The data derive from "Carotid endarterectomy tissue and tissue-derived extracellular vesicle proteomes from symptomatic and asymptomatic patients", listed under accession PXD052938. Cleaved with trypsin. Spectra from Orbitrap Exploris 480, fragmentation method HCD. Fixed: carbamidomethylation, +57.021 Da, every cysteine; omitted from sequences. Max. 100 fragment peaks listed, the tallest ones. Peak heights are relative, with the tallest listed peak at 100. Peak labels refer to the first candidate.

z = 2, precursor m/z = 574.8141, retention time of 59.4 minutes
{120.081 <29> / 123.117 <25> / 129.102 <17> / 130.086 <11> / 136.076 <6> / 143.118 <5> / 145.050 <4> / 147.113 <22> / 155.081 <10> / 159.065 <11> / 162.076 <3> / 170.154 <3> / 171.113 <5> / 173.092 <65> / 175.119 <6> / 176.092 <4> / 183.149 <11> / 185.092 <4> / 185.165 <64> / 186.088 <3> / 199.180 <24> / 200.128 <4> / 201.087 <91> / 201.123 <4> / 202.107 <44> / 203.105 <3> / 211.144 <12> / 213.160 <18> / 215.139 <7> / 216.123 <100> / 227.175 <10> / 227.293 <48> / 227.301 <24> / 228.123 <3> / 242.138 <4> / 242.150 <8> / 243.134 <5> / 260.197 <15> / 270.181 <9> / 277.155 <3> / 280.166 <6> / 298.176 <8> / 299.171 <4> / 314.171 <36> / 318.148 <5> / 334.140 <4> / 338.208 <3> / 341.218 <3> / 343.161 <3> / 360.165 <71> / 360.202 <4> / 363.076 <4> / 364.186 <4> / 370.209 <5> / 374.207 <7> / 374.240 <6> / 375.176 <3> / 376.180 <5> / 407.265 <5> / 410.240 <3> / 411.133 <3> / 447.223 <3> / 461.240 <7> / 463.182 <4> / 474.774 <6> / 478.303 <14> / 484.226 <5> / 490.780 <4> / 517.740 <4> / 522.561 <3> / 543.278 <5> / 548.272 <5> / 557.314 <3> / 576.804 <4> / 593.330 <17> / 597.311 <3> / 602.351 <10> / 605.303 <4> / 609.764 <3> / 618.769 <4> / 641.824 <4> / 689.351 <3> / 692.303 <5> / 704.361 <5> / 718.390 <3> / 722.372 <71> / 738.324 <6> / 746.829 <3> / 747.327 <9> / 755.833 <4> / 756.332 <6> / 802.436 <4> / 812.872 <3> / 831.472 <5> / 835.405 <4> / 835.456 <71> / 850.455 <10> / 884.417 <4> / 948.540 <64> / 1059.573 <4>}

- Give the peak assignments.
  y1 +K 147.113 | y2 +L 260.197 | y3 +F 407.265 | y4 +A 478.303 | y5 +D 593.330 | y6 +E 722.372 | y7 +L 835.456 | y8 +L 948.540 | y8 2+ 474.774 | b2 +AE 201.087 | b3 +L 314.171 | y1-H2O 129.102 | y1-NH3 130.086 | y6-H2O 704.361 | y9-H2O 1059.573 | a2 173.092 | DAF internal 334.140 | DAFL internal 447.223 | EDAF internal 463.182 | imm. F 120.081

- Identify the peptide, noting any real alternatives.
  AELLEDAFLK
How sure: firm

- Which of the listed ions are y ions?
  y1, y2, y3, y4, y5, y6, y7 and y8.

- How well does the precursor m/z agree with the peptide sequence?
  A theoretical m/z of 574.8135 puts the error at +1.0 ppm.

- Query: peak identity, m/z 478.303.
  The signal at m/z 478.303 is annotated y4: the last 4 residues (AFLK), charge 1+.